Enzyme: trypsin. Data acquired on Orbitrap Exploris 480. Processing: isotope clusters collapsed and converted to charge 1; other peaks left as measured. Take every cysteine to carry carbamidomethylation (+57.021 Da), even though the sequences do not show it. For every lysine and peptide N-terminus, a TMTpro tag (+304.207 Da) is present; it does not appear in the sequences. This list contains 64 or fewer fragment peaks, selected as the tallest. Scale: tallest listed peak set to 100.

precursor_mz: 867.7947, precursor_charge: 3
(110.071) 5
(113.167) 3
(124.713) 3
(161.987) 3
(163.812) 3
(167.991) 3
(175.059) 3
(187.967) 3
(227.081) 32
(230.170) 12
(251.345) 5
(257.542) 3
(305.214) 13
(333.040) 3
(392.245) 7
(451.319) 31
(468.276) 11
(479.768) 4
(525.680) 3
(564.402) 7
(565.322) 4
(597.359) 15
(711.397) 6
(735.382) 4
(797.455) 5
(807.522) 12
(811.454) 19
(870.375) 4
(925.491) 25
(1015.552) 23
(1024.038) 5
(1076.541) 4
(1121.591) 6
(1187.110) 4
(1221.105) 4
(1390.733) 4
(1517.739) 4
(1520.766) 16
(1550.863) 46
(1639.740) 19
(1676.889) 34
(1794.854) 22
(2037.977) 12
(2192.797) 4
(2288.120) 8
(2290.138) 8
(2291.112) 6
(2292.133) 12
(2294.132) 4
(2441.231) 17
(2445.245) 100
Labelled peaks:
* 305.214 = whole tag
* 392.245 = b1
* 451.319 = y1
* 564.402 = y2
* 711.397 = b4
* 807.522 = y5
* 925.491 = b6
* 1024.038 = y16++
* 1121.591 = b8-NH3
* 1676.889 = y12
* 1794.854 = b13
* 2037.977 = b16
Proposed peptide: SYGVVDGRPWEEDGSVIK
Reliability: good, 90%
Elemental formula: C104[13C]14H183N25[15N]4O36
Calculated monoisotopic mass: 2600.3732 Da
Error: -4.2 ppm
Intensity explained: 29%
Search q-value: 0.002
Order taken from the database: G3-V4, V5-D6, G7-D13, G14-V16